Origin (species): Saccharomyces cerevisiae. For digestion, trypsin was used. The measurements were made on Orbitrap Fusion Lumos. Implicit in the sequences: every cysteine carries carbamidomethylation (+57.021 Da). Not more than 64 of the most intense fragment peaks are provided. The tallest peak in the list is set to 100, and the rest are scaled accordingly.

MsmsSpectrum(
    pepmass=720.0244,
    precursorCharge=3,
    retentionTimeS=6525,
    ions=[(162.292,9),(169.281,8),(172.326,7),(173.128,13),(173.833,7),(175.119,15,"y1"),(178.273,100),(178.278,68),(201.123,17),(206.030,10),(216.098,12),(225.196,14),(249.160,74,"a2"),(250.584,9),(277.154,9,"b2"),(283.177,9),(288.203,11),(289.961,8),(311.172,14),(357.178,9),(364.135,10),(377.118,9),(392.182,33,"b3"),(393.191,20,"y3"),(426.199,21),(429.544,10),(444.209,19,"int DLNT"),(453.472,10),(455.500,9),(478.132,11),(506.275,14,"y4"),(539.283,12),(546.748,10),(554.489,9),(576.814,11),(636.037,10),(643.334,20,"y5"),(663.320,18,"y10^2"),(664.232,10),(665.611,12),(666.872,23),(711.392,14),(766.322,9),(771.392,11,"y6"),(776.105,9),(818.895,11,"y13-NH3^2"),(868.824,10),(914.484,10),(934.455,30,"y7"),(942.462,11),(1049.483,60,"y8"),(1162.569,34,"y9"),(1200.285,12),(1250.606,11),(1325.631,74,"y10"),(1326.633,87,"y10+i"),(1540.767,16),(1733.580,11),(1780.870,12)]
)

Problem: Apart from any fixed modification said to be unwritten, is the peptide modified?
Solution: Modifications to report: none.

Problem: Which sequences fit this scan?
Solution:
1. IYDLNTIYIDYQHLSMR (confidence 99%)

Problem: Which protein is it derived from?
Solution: DNA replication licensing factor MCM6 (MCM6, P53091), residues 145 to 161.

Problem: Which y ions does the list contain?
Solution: y1, y3, y4, y5, y6, y7, y8, y9 and y10.

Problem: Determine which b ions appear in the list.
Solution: b2 and b3.

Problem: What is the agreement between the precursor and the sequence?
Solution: Theory gives m/z 720.0261; the error is then -2.4 ppm.